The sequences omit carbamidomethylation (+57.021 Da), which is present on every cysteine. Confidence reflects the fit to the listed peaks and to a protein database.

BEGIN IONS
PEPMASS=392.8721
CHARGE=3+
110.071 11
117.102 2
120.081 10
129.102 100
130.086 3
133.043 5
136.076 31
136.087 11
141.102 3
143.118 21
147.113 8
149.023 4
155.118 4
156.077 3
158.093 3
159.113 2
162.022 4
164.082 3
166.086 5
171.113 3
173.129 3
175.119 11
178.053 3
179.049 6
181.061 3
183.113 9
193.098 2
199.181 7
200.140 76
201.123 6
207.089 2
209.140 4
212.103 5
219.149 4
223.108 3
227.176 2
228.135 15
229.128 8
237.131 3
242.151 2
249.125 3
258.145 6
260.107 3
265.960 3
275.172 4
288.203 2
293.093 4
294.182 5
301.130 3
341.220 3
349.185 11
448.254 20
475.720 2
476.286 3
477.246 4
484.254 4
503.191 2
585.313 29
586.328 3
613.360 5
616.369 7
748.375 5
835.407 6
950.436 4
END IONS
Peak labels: 175.119: y1+ +R; 349.185: y3+ +SS; 448.254: y4+ +V; 585.313: y5+ +H; 748.375: y6+ +Y; 835.407: y7+ +S; 950.436: y8+ +D; 475.720: y8++; 227.176: b2+ +IL; 158.093: y1-NH3+; 199.181: a2+; 503.191: internal-DSYH; 110.071: H immonium; 136.076: Y immonium
Rank 1: ILDSYHVSSR
Probability: 99%
Precursor mass error: +0.8 ppm
Backbone bonds with an ion: 7 of 9
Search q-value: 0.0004
Organism: Mus musculus
Peptide ends: one end was not made by the enzyme
Stretches of unproven order: none

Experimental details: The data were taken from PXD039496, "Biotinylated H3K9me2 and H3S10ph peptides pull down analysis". organism=Mus musculus. Sample conditions: strain: EGFP-SSC cell line; material: spermatogonial stem cell lysate; treatment: H3S10ph peptide bait; time: 48 h differentiation co-culture; extract: biotin-streptavidin peptide pull-down, on-bead digest. Proteins were digested with trypsin. Mass spectrometer used: Orbitrap Fusion Lumos. These are deconvoluted peaks, so an ion of higher charge, the precursor included, can appear at its 1+ m/z.